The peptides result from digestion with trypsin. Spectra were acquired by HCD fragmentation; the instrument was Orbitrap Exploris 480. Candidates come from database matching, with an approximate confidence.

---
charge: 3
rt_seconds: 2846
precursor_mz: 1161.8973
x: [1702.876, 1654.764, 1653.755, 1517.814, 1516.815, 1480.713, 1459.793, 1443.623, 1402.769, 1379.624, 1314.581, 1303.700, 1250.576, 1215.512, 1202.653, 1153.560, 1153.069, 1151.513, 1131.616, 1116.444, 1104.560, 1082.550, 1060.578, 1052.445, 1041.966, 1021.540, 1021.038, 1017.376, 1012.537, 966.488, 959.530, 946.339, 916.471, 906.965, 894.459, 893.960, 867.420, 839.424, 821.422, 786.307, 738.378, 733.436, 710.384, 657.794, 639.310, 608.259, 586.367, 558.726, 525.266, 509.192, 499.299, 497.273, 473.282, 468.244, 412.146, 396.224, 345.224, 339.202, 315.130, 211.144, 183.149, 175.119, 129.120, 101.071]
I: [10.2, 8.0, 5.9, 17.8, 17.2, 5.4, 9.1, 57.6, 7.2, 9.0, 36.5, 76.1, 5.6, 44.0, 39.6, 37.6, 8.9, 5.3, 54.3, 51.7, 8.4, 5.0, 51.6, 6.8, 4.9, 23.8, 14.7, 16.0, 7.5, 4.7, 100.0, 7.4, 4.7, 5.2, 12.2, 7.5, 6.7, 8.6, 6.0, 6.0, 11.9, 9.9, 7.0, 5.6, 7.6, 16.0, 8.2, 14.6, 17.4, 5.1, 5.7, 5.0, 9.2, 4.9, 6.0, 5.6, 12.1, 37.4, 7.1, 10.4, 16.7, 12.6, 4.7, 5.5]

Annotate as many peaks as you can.
175.119 = y1, 345.224 = y3, 473.282 = y4, 586.367 = y5, 733.436 = y6, 959.530 = y8, 1060.578 = y9, 1131.616 = y10, 1202.653 = y11, 1303.700 = y12, 1402.769 = y13, 1459.793 = y14, 1516.815 = y15, 1702.876 = y17, 1021.038 = y20^2, 786.307 = b7, 946.339 = b8, 1017.376 = b9, 509.192 = b9^2, 1116.444 = b10, 558.726 = b10^2, 1215.512 = b11, 608.259 = b11^2, 1314.581 = b12, 657.794 = b12^2, 1443.623 = b13, 1653.755 = b15, 906.965 = y18-H2O^2, 1052.445 = b10-CH4SO, 1151.513 = b11-CH4SO, 1250.576 = b12-CH4SO, 1379.624 = b13-CH4SO, 183.149 = int PI-CO, 211.144 = int PI, 315.130 = int QGE, 339.202 = int PIQ, 396.224 = int PIQG, 468.244 = int EPIQ, 525.266 = int PIQGE, 101.071 = Q immonium, 1021.540 = y20^2 iso1, 1517.814 = y15 iso1, 1654.764 = b15 iso1

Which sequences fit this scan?
AVM(+15.99)DDHTC(+57.02)AVVVEPIQGEGGVTAATPEFLQGLR (prob. 0.99)